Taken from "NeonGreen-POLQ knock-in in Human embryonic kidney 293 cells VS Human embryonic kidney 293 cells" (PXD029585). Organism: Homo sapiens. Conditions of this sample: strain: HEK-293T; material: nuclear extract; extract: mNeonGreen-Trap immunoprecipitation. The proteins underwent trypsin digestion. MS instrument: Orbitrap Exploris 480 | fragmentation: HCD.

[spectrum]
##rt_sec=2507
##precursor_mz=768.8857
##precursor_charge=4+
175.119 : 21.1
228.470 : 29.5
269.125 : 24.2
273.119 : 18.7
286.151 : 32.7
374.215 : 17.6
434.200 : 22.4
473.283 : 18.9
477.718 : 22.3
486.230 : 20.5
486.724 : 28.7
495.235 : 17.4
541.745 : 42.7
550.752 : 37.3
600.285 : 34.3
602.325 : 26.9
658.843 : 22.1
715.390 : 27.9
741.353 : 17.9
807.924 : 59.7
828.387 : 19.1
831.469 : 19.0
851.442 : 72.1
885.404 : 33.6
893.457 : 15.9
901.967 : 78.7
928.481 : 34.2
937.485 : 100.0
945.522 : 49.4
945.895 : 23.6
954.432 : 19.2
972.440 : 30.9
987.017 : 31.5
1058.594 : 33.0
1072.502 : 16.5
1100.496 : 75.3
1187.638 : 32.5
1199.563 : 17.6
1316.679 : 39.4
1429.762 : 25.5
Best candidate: ERPPSSSSGSQVATSGQLEEINTKEVAQR - 0.99
Mods: none; Chemical formula: C125H210N40O50; Matched intensity: 93%; Backbone bonds with an ion: 20 of 28; Species: Homo sapiens; Order not shown by the fragments: E1-R2, P3-S7, G16-Q17, T23-K24, A27-Q28
Peak annotations: y1 175.119, y3 374.215, y4 473.283, y5 602.325, y7 831.469, y8 945.522, y9 1058.594, y10 1187.638, y11 1316.679, y11(2+) 658.843, y12 1429.762, y12(2+) 715.390, y14(2+) 807.924, y15(2+) 851.442, y16(2+) 901.967, y17(2+) 937.485, y18(2+) 987.017, b2 286.151, b7 741.353, b8 828.387, b9 885.404, b10 972.440, b10(2+) 486.724, b11 1100.496, b11(2+) 550.752, b12 1199.563, b12(2+) 600.285, y8-17 928.481, y16-17(2+) 893.457, b2-17 269.125, b9-18(2+) 434.200, b10-18 954.432, b10-18(2+) 477.718, b11-18(2+) 541.745, a11 1072.502, internal GSQ 273.119